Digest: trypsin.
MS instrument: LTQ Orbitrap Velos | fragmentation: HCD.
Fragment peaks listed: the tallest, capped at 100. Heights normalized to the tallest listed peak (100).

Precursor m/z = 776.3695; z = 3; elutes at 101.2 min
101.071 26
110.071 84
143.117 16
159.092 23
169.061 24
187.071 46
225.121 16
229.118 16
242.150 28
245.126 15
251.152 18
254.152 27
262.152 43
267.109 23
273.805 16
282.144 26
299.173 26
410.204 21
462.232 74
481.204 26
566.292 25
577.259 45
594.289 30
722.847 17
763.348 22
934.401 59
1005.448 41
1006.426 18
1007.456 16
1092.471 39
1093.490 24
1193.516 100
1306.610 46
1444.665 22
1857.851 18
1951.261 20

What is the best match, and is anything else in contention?
EGLQLDVEHLTSAGNWDAESR (confidence 99%)

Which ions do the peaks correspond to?
y2+ +SR = 262.152, y4+ +AE = 462.232, y5+ +D = 577.259, y6+ +W = 763.348, y8+ +GN = 934.401, y9+ +A = 1005.448, y10+ +S = 1092.471, y11+ +T = 1193.516, y12+ +L = 1306.610, b2+ +EG = 187.071, y2-NH3+ = 245.126, b2-H2O+ = 169.061, b3-H2O+ = 282.144, b4-H2O+ = 410.204, LD internal = 229.118, LQ internal = 242.150, HL internal = 251.152, EH internal = 267.109, GLQ internal = 299.173, DVEH internal = 481.204, imm. Q = 101.071, imm. H = 110.071, imm. W = 159.092

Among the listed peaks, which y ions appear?
y2, y4, y5, y6, y8, y9, y10, y11 and y12.

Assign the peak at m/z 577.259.
What appears at m/z 577.259 is y5+, namely the last 5 residues (DAESR), charge 1+.

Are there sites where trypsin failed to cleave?
None were missed.